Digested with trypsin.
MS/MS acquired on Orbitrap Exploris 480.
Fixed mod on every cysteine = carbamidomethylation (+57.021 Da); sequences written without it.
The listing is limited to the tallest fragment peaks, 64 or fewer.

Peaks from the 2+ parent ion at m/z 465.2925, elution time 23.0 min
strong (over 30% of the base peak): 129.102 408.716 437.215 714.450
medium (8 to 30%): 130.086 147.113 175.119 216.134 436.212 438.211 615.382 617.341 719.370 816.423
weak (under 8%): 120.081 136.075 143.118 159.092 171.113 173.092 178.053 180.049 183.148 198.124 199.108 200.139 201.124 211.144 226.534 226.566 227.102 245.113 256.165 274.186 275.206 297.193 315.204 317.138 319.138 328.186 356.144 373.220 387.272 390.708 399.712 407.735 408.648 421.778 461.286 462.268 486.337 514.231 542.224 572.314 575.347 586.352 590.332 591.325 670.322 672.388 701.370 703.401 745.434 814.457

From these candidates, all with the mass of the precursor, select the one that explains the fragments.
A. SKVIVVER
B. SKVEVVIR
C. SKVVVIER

B (SKVEVVIR).

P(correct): 0.99
Peak labels:
y1 175.119
y3 387.272
y4 486.337
y5 615.382
y6 714.450
y7(2+) 421.778
b2 216.134
b3 315.204
b2-H2O 198.124
b2-NH3 199.108
b3-H2O 297.193
VEV internal 328.186